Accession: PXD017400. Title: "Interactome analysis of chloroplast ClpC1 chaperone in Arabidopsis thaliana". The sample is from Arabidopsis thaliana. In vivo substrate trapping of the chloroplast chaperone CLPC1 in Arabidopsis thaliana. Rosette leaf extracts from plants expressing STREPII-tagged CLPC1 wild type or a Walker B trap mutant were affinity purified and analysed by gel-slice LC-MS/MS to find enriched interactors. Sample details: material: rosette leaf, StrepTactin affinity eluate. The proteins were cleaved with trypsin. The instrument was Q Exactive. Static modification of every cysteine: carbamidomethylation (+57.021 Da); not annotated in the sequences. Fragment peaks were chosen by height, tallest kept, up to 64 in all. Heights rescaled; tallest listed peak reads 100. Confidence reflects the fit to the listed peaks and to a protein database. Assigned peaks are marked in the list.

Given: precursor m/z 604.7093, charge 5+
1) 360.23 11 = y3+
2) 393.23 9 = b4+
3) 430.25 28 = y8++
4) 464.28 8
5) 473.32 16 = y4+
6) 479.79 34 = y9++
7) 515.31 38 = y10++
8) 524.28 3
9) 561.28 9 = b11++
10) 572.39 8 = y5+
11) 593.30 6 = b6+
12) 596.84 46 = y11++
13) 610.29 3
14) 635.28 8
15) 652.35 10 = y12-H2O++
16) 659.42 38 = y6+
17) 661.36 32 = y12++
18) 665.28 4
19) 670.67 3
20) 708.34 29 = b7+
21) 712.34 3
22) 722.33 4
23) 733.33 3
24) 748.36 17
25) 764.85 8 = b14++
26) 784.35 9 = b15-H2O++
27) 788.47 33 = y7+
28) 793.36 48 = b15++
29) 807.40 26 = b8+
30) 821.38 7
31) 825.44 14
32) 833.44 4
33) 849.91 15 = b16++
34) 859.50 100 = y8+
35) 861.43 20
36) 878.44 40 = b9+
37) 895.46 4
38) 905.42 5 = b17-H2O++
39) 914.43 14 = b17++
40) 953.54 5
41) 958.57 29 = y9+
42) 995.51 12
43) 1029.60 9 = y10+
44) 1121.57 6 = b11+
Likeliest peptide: GVHVAEDVAKDYEDGLEYAVAESVIGKR [high, 99%]
Chemical formula: C132H207N35O46; Calculated mass: 3018.4934 Da; Explained intensity: 84%; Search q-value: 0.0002; Observed mass: 3018.510 Da; Order not shown by the fragments: G1-V4, A5-E6, K10-D11, Y12-D14, G26-R28
Probable co-eluting peptide: ARYDEIIKEVSSYLK (3+), giving b5+ 635.28, b6+ 748.36, y7+ 825.44, y8+ 953.54